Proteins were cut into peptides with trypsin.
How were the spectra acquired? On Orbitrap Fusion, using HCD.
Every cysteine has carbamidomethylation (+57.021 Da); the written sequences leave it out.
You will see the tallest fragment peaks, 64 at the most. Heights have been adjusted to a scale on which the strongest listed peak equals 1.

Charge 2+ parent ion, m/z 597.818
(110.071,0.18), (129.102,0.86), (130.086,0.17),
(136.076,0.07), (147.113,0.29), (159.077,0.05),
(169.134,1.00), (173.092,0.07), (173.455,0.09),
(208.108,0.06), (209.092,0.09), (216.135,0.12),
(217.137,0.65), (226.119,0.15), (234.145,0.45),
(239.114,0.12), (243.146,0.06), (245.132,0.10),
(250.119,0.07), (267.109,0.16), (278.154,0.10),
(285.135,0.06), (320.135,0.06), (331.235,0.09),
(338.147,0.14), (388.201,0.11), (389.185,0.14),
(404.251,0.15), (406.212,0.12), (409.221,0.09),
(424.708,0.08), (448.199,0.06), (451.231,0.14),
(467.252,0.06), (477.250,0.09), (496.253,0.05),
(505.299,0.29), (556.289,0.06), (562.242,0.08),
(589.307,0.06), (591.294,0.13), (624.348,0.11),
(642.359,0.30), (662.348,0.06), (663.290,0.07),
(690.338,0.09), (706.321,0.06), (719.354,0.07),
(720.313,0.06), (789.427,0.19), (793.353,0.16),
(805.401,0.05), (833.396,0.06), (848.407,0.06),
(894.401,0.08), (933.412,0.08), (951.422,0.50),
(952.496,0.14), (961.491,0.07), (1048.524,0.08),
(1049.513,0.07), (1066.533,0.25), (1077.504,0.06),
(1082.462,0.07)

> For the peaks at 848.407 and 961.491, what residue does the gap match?
Gap: 113.084 | Match: leucine or isoleucine (L/I) | Residue mass: 113.084

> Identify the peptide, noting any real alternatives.
KNYFHTGISK (confidence 0.99)

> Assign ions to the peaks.
110.07 = immonium H, 129.10 = y1-H2O, 130.09 = y1-NH3, 136.08 = immonium Y, 147.11 = y1, 216.14 = y2-H2O, 226.12 = b2-NH3, 234.15 = y2, 243.15 = b2, 388.20 = b3-H2O, 389.19 = b3-NH3, 404.25 = y4, 406.21 = b3, 409.22 = int(HTGI), 424.71 = b7(2+), 448.20 = int(YFH), 505.30 = y5, 562.24 = int(NYFH), 589.31 = precursor-NH3(2+), 624.35 = y6-H2O, 642.36 = y6, 690.34 = b5, 789.43 = y7, 848.41 = b7, 952.50 = y8, 961.49 = b8, 1048.52 = b9, 1049.51 = y9-NH3, 1066.53 = y9
Probable second peptide in the scan: LMGTSDNAQMK, 2+, precursor 598.28. Ions: 245.13 = b2, 278.15 = y2, 477.25 = y4, 591.29 = y5, 706.32 = y6, 793.35 = y7, 894.40 = y8, 951.42 = y9, 1082.46 = y10